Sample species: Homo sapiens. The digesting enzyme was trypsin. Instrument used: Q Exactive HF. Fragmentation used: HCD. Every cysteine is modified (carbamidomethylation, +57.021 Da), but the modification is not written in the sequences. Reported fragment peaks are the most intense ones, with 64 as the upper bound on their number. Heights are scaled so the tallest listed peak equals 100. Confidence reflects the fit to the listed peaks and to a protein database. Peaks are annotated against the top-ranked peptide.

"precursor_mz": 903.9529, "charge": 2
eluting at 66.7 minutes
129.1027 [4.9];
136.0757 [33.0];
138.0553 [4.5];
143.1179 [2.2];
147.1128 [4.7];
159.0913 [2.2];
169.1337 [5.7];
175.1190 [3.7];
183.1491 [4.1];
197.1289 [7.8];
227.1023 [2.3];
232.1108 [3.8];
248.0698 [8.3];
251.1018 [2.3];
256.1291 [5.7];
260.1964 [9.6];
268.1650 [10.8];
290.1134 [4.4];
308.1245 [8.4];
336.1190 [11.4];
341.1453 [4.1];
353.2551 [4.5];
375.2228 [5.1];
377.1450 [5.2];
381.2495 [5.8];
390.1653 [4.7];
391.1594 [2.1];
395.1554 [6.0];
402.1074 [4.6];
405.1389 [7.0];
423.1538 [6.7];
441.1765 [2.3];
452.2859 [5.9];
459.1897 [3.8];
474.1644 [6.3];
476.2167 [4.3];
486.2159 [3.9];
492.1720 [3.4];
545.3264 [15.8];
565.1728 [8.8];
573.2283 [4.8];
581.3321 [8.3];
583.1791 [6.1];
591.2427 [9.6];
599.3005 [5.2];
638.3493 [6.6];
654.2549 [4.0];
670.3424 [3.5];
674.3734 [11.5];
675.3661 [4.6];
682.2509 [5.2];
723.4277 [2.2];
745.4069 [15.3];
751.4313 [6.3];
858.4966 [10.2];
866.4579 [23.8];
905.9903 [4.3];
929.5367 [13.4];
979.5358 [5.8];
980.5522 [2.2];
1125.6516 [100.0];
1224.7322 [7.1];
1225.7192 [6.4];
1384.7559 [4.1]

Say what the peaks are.
y1 147.11
y2 260.20
y3 375.22
y5 545.33
y6 674.37
y7 745.41
y8 858.50
y9 929.54
y11 1125.65
y12 1224.73
y13 1384.76
b3 336.12
b4 423.15
b5 583.18
b6 682.25
y1-H2O 129.10
b4-H2O 405.14
b5-H2O 565.17
a3 308.12
a4 395.16
a6 654.25
int. VP-CO 169.13
int. VP 197.13
int. SC 248.07
int. YS 251.10
int. PVA 268.17
int. PVAL 381.25
int. PVALA 452.29
int. PVALAE 581.33
immonium Y 136.08

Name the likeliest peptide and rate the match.
N[+0.9840]GYSCVPVALAEGLDIK (near certain)

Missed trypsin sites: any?
Zero.

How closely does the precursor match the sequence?
Theoretical m/z = 903.9508, thus error = +2.4 ppm.

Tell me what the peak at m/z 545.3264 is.
Assignment for m/z 545.3264: y5, i.e. the last 5 residues (GLDIK), charge 1+.

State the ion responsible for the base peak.
m/z 1125.6516 is identified as y11, representing the last 11 residues (PVALAEGLDIK), charge 1+.